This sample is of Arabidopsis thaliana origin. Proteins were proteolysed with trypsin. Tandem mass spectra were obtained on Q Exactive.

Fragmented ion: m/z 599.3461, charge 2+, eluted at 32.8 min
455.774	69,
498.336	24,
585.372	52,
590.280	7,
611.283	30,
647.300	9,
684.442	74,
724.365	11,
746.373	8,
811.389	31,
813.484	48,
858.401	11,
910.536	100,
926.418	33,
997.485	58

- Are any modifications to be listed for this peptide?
  No, none.

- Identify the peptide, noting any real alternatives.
  SLSPEVSPLLR, probability 0.99

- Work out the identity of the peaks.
  455.774 → y8(2+)
498.336 → y4
585.372 → y5
684.442 → y6
813.484 → y7
910.536 → y8

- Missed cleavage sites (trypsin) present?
  No site was missed.

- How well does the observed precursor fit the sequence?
  m/z calculated: 599.3455. Resulting error: +1.0 ppm.